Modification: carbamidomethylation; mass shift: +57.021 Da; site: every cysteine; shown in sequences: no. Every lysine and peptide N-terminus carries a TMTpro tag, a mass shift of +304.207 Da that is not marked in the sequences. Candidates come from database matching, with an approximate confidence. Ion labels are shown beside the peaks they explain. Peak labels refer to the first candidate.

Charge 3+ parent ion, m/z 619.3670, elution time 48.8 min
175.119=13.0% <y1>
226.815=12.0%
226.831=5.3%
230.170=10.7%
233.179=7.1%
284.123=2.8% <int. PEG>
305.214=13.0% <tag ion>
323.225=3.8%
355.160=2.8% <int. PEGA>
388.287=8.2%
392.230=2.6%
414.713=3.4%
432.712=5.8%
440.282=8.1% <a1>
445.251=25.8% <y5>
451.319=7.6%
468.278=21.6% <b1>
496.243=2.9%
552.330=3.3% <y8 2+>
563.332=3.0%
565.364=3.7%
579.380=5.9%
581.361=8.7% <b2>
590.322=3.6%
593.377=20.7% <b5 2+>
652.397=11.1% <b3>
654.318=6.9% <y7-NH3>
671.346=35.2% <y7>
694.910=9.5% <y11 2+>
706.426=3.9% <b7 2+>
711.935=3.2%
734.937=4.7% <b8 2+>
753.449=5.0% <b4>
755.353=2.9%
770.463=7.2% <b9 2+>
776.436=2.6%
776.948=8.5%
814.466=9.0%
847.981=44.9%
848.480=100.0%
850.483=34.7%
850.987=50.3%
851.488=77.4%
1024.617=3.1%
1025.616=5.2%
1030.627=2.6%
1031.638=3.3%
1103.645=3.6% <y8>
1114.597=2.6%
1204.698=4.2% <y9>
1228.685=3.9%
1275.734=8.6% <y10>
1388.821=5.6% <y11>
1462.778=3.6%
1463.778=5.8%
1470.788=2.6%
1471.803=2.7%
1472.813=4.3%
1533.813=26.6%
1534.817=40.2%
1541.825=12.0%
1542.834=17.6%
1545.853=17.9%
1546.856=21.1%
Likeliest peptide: YLATKPEGAAAR (firm, 99%)
PTMs: only the fixed ones
Chemical formula: C71[13C]14H140N18[15N]4O23
Backbone bonds with an ion: 9 of 11
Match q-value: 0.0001
Residues the ladder does not order: P6-E7

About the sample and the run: Proteolytic enzyme: trypsin. Recorded on Orbitrap Fusion Lumos.